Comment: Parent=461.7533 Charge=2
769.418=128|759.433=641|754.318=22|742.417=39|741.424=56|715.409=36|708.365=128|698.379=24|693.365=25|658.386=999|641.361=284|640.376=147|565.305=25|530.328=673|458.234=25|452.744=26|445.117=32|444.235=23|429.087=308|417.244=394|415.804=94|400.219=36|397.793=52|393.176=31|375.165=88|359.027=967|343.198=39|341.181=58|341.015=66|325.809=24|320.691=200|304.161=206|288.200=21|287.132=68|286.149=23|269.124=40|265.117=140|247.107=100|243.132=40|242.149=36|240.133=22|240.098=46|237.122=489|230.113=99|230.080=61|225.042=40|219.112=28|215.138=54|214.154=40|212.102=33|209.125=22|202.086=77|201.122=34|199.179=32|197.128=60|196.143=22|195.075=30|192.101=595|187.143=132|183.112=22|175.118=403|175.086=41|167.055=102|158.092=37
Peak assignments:
ion	m/z
y1+ +R	175.118
y2+ +L	288.200
y3+ +E	417.244
y4+ +I	530.328
y5+ +Q	658.386
y6+ +T	759.433
b2+ +YT	265.117
b3+ +Q	393.176
y1-NH3+	158.092
y3-NH3+	400.219
y5-H2O+	640.376
y5-NH3+	641.361
y5-H2O++	320.691
y6-H2O+	741.424
b2-H2O+	247.107
b3-H2O+	375.165
a2+	237.122
prec-H2O++	452.744
internal TQ-H2O	212.102
internal QI-CO	214.154
internal IE-CO	215.138
internal TQ	230.113
internal QI	242.149
internal IE	243.132
internal TQI	343.198
Leading candidate: YTQIELR (prob. 0.75)
Observed mass: 921.492 Da

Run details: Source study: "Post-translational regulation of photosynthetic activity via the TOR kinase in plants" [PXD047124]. Biological source: Nicotiana benthamiana. Recorded for this sample: material: leaf; treatment: AZD-8055 (TOR inhibitor); dose: 10 µM. Protease: trypsin. How were the spectra acquired? On Q Exactive, using HCD.